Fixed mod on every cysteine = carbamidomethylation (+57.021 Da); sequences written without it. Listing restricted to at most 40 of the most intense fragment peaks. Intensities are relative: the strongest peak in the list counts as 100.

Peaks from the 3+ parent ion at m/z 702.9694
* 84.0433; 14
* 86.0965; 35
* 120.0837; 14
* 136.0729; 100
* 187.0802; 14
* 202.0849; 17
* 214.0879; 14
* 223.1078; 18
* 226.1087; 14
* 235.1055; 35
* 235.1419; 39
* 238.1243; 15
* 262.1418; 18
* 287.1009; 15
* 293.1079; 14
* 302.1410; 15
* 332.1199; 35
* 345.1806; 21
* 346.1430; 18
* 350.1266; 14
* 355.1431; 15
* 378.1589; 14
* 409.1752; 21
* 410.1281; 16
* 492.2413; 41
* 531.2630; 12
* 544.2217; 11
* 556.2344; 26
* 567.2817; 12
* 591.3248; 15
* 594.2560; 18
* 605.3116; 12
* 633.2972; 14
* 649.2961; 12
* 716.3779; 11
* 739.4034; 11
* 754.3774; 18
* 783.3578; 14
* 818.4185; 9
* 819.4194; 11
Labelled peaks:
262.1418 → y2 +DK
409.1752 → y3 +M[Oxidation]
556.2344 → y4 +F
378.1589 → b3 +YVD
754.3774 → y6-CH4SO
594.2560 → b5-H2O
235.1419 → a2
287.1009 → int. DGN
84.0433 → Imm-E-H2O
120.0837 → Imm-F
136.0729 → Imm-Y
Top hit: YVDFSYVDGNEYVFM[Oxidation]DK (90%)
Modified residues: oxidation on M15 | Formula: C97H131N19O32S | Error: -3.1 ppm | Matched intensity: 37% | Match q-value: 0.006 | Protein: Elongation factor P-like protein (yeiP, P0A6P0) | Species: Escherichia coli | Order not shown by the fragments: Y1-D3, F4-V13, D16-K17

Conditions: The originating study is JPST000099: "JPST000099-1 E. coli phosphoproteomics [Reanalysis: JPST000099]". Taxon: Escherichia coli. Peptides were generated by digestion with trypsin. Instrument used: TripleTOF 5600.